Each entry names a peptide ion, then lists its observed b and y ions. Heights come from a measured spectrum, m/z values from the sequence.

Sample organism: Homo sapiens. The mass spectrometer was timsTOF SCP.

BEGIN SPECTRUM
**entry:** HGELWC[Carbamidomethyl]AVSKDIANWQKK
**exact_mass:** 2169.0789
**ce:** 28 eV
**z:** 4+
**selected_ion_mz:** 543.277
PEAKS
195.088: 101 <b2>
275.208: 192 <y2>
312.150: 537 <b5++>
324.130: 854 <b3>
387.716: 141 <y6++>
392.166: 158 <b6++>
403.266: 81 <y3>
427.684: 196 <b7++>
437.214: 1000 <b4>
444.259: 143 <y7++>
501.772: 18 <y8++>
565.819: 67 <y9++>
589.346: 149 <y4>
609.336: 804 <y10++>
623.294: 398 <b5>
642.296: 204 <b11++>
658.870: 349 <y11++>
694.388: 453 <y12++>
698.838: 260 <b12++>
703.389: 97 <y5>
774.404: 309 <y13++>
774.426: 253 <y6>
783.324: 261 <b6>
854.361: 99 <b7>
867.443: 81 <y14++>
884.417: 51 <b15++>
887.510: 40 <y7>
953.430: 71 <b8>
1002.537: 83 <y8>
1040.462: 99 <b9>
1130.632: 190 <y9>
1217.664: 83 <y10>
END SPECTRUM

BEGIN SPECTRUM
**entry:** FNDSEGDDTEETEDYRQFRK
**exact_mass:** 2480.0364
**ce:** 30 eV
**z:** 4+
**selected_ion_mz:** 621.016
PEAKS
262.119: 705 <b2>
377.146: 545 <b3>
449.256: 568 <y6++>
571.291: 761 <y8++>
578.341: 443 <y4>
593.220: 920 <b5>
621.815: 602 <y9++>
750.857: 1000 <y11++>
944.919: 602 <y15++>
END SPECTRUM

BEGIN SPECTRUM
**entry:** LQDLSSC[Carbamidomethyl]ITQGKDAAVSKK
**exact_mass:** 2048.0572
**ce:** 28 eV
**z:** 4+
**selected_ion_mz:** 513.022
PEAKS
242.150: 504 <b2>
275.208: 213 <y2>
302.195: 442 <y6++>
357.177: 360 <b3>
362.240: 341 <y3>
452.267: 608 <y9++>
461.308: 112 <y4>
470.261: 395 <b4>
516.296: 306 <y10++>
532.345: 271 <y5>
557.293: 248 <b5>
566.820: 1000 <y11++>
603.382: 147 <y6>
623.362: 248 <y12++>
644.325: 159 <b6>
703.377: 337 <y13++>
718.409: 260 <y7>
746.893: 539 <y14++>
759.367: 198 <b14++>
790.409: 287 <y15++>
804.356: 209 <b7>
846.504: 205 <y8>
903.526: 190 <y9>
904.465: 364 <y17++>
1031.584: 43 <y10>
END SPECTRUM

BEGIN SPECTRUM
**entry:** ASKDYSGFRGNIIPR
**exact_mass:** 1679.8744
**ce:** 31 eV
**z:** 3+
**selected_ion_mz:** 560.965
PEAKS
272.172: 434 <y2>
402.198: 162 <b4>
498.340: 529 <y4>
506.746: 618 <b9++>
515.301: 353 <y9++>
558.817: 360 <y10++>
640.349: 706 <y11++>
652.294: 485 <b6>
669.404: 66 <y6>
697.862: 1000 <y12++>
761.910: 485 <y13++>
805.426: 684 <y14++>
END SPECTRUM